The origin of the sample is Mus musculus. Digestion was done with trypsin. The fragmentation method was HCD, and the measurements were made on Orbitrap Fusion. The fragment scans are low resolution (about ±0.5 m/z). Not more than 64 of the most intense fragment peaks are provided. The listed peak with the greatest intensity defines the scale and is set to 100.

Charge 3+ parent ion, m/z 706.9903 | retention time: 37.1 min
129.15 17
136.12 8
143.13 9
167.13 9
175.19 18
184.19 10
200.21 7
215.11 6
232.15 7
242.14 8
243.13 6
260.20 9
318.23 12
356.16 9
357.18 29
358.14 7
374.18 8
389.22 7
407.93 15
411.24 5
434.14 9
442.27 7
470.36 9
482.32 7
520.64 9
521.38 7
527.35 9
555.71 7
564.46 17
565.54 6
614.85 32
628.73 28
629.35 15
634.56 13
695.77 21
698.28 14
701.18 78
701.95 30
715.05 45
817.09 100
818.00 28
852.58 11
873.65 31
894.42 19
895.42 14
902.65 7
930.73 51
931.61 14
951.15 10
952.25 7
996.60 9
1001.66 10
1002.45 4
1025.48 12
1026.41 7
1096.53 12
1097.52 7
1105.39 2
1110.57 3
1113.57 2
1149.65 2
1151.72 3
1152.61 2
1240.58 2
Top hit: QMNLGFGDESPEPEARGER
Posterior probability: 0.99
Formula: C87H135N27O33S
Monoisotopic mass: 2117.9436 Da
Intensity explained: 54%
Cleavages seen: 9 of 18
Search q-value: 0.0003
From protein: Rho GTPase-activating protein 23 (Arhgap23, Q69ZH9)
Protein positions: 506-524
Taxon: Mus musculus
Observed mass: 2117.949 Da
Labelled peaks:
  175.19 y1
  232.15 a2
  242.14 b2-H2O
  260.20 b2
  356.16 b3-H2O
  357.18 b3-NH3
  358.14 b3-NH3 13C
  374.18 b3
  407.93 y7++
  520.64 y9++
  527.35 b5-NH3
  564.46 y10++
  614.85 y17-H2O+++
  628.73 y11++
  701.18 precursor-H2O+++
  715.05 y13++
  817.09 y15++
  873.65 y16++
  930.73 y17++
  1110.57 y10-NH3